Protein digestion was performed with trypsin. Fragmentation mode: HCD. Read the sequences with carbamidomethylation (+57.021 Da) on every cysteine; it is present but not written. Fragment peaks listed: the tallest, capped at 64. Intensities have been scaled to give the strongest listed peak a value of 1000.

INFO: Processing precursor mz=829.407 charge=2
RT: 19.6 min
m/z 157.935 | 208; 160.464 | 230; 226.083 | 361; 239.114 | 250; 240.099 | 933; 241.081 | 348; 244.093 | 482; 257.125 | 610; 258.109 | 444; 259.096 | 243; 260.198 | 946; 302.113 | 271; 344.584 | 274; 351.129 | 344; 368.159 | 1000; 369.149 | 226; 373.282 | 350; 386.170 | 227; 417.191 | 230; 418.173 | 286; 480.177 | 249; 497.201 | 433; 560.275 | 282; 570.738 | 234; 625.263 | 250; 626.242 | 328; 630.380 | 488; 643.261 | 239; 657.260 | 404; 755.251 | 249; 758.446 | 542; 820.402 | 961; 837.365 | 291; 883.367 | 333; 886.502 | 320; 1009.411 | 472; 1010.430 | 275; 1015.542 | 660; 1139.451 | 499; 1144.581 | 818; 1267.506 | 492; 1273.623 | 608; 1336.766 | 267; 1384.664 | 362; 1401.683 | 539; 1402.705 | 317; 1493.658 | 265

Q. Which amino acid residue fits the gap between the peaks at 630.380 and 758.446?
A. gap=128.066; residue=glutamine (Q); residue mass=128.059

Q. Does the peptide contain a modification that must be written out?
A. Negative.

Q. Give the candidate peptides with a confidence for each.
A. QQQEEEQQEQILK
Chance of being right: 0.99

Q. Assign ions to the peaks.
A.
239.11: b2-H2O
240.10: b2-NH3
257.13: b2
258.11: internal QE
260.20: y2
368.16: b3-NH3
373.28: y3
497.20: b4-NH3
625.26: b5-H2O
626.24: b5-NH3
630.38: y5
643.26: b5
758.45: y6
820.40: precursor-H2O++
886.50: y7
1010.43: b8-H2O
1015.54: y8
1139.45: b9-H2O
1144.58: y9
1267.51: b10-H2O
1273.62: y10
1384.66: y11-NH3
1401.68: y11
1493.66: b12-H2O